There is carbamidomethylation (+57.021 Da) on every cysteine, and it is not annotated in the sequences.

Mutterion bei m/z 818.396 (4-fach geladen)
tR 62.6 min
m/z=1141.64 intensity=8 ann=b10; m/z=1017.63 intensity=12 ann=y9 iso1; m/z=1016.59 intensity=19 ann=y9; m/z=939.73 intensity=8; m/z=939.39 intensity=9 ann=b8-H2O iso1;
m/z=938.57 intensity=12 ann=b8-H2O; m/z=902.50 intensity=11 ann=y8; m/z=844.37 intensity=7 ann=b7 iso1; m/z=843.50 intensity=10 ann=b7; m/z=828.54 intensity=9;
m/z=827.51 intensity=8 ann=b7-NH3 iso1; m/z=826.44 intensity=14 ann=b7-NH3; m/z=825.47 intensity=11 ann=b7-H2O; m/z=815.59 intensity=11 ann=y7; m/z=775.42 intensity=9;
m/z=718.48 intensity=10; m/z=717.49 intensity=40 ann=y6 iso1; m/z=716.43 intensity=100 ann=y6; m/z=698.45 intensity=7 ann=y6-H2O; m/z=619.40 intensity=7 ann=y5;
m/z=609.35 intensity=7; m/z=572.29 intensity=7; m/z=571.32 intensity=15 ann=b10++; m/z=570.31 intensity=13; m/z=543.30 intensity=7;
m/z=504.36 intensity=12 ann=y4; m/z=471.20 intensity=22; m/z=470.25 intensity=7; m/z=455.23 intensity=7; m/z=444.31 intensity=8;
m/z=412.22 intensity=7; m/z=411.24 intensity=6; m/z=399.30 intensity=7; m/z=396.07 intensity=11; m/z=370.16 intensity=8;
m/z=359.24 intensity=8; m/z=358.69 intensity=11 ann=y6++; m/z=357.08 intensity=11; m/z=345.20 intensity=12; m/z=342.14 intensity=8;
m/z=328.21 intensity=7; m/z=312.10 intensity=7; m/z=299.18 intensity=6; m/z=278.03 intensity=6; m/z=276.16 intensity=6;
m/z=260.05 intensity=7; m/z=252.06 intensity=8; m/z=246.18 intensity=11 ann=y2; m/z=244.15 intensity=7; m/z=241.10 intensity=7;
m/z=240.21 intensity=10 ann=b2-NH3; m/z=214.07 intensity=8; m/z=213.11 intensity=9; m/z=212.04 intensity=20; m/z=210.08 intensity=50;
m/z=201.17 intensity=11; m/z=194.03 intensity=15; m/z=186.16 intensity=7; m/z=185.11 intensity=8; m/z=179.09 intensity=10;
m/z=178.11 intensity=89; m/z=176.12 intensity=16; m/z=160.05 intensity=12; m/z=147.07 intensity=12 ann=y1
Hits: {"QKQEEEALGQVTDQVEVNTQNSVPDEEVK": "90%"}
Formula: C135H220N38O56; Share of listed intensity explained: 41%; Backbone bonds with an ion: 10 of 28; Observed mass: 3269.555 Da; Residues whose order the peaks leave open: Q1-A7, L8-Q10, V11-Q20

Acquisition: Digestion: trypsin. Dissociation method: HCD. The fragment scans are low resolution (about ±0.5 m/z).